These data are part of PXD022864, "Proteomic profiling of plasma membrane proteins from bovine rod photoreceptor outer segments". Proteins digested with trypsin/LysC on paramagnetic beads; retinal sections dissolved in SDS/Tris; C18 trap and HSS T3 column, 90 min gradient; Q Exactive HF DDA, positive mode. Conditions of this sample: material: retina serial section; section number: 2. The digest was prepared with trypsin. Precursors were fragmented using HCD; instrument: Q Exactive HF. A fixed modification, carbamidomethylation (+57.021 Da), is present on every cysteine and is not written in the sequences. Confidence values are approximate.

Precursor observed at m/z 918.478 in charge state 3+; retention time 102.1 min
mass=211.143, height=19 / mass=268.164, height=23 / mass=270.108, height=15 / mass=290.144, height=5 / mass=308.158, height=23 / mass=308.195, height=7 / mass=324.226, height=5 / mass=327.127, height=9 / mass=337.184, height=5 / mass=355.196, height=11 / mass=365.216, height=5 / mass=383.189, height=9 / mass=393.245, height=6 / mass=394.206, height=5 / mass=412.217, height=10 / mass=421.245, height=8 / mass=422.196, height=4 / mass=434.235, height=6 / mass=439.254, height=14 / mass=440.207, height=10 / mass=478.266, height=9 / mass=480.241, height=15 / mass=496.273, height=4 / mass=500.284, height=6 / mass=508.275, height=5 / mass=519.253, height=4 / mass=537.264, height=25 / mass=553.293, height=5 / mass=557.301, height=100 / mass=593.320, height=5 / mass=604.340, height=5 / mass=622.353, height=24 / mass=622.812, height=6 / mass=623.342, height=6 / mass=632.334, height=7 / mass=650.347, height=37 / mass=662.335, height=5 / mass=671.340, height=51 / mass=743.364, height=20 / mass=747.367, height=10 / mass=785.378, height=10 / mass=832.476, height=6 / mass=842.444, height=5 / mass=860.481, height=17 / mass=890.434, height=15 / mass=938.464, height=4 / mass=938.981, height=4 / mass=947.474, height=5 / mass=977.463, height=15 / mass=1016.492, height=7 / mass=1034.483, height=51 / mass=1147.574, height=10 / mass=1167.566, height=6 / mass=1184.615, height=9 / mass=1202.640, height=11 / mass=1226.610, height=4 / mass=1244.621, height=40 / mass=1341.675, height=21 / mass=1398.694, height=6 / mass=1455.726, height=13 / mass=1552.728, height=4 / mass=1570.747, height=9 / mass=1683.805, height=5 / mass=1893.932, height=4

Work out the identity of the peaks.
ion	m/z
PL internal	211.143
PLG internal	268.164
GPD internal	270.108
y2	290.144
b3	308.158
PPL internal	308.195
LPL internal	324.226
GPDG internal	327.127
PLGS internal	355.196
PLGP internal	365.216
LGPD internal	383.189
a4	393.245
b4	421.245
PLLD internal	439.254
b5	478.266
PLGPD internal	480.241
PLLDG internal	496.273
y4	500.284
PLGPDG internal	537.264
PLLDGG internal	553.293
y5	557.301
y12(2+)	622.812
y13-H2O(2+)	662.335
y13(2+)	671.340
y7	743.364
b8	747.367
b9-H2O	842.444
y8	890.434
y19-H2O(2+)	938.464
y19-NH3(2+)	938.981
y19(2+)	947.474
y9	977.463
y10	1034.483
y11	1147.574
y12-H2O	1226.610
y12	1244.621
y13	1341.675
y14	1398.694
y15	1455.726
y16-H2O	1552.728
y16	1570.747
y17	1683.805
y19	1893.932

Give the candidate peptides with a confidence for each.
{"[Gln->pyro-Glu]-QVPLGPDGLPLLDGGPPLGSFADGPLDR": "99%"}

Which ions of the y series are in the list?
y2, y4, y5, y7, y8, y9, y10, y11, y12, y13, y14, y15, y16, y17 and y19.

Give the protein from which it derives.
Splicing regulator ARVCF (Arvcf, P98203, Mus musculus), residues 139 to 166.

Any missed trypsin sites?
The peptide contains none.

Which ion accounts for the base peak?
The ion observed at m/z 557.301 is y5. It represents the last 5 residues (GPLDR), charge 1+.